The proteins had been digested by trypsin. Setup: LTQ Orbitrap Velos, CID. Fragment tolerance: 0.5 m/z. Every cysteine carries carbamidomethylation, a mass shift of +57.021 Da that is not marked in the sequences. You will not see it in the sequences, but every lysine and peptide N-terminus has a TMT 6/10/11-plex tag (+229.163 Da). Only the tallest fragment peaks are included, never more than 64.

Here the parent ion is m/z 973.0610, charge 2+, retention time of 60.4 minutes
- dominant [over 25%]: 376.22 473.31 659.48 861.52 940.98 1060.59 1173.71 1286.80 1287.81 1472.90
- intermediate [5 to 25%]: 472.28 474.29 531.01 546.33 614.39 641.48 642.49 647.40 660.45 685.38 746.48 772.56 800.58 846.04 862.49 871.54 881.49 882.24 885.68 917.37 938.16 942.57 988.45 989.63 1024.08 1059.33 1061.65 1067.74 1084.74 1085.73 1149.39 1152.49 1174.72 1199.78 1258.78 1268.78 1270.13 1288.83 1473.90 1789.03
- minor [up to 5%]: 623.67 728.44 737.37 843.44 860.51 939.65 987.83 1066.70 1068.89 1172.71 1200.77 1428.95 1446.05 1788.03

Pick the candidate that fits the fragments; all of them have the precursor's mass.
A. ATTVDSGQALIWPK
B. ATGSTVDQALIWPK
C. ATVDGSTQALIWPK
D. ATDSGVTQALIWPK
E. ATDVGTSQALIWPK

Answer: B
The matched b and y ions number 13 for A, 16 for B, 12 for C, 14 for D and 13 for E.

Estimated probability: 99%
Marked peaks:
| m/z | ion |
|---|---|
| 473.31 | y2 |
| 1286.80 | b11 |
| 861.52 | b7 |
| 659.48 | y3 |
| 1173.71 | b10 |
| 1287.81 | b11 M+1 |
| 1472.90 | b12 |
| 1060.59 | b9 |
| 376.22 | y1 |
| 1174.72 | b10 M+1 |
| 1084.74 | y7 |
| 1473.90 | b12 M+1 |
| 862.49 | b7 M+1 |
| 989.63 | b8 |
| 474.29 | y2 M+1 |
| 772.56 | y4 |
| 660.45 | y3 M+1 |
| 885.68 | y5 |
| 1061.65 | b9 M+1 |
| 746.48 | b6 |
| 647.40 | b5 |
| 1085.73 | y7 M+1 |
| 641.48 | y3-H2O |
| 1067.74 | y7-NH3 |
| 1268.78 | b11-H2O |
| 1199.78 | y8 |
| 1258.78 | a11 |
| 546.33 | b4 |
| 1068.89 | y7-NH3 M+1 |
| 728.44 | b6-H2O |
| 843.44 | b7-H2O |
| 1200.77 | y8 M+1 |
| 1066.70 | y7-H2O |
| 939.65 | y6-NH3 |